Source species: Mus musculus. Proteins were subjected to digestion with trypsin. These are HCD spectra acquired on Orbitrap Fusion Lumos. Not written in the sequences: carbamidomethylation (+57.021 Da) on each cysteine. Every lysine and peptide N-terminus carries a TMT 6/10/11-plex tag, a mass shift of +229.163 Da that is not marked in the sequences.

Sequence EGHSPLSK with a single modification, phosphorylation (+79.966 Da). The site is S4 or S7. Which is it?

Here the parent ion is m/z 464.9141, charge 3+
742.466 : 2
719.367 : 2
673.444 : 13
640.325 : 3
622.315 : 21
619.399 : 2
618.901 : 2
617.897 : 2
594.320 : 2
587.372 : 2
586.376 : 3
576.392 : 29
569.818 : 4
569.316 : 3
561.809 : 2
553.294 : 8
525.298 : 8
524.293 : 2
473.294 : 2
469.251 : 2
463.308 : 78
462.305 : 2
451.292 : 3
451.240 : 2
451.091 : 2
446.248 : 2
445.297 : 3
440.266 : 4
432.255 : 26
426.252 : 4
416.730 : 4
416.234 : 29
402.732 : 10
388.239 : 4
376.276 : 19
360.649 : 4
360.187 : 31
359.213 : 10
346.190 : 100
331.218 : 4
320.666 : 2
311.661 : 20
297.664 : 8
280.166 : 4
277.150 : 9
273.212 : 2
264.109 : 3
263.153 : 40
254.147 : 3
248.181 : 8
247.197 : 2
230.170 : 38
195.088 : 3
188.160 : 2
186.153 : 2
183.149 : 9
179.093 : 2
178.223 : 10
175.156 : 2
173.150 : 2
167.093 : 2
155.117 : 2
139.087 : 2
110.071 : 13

y2 at 463.308, y3 at 576.392 and y4 at 673.444: consistent with S4, not with S7. The modification resides on S4; written in full, EGHS(ph)PLSK.

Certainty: confident, 99%
Fragment assignments:
463.308 → y2
230.170 → tag ion
360.187 → b5-H3PO4²⁺
416.234 → b2
576.392 → y3
432.255 → precursor-H3PO4³⁺
622.315 → b4-H3PO4
311.661 → b4-H3PO4²⁺
376.276 → y1
110.071 → H immonium
673.444 → y4
359.213 → b1
277.150 → b3²⁺
525.298 → a3
553.294 → b3
440.266 → y6-H3PO4²⁺
416.730 → b6-H3PO4²⁺
331.218 → a1
360.649 → b4²⁺
388.239 → a2
445.297 → y2-H2O
195.088 → internal GH
742.466 → y5-H3PO4
719.367 → b5-H3PO4
167.093 → internal GH-CO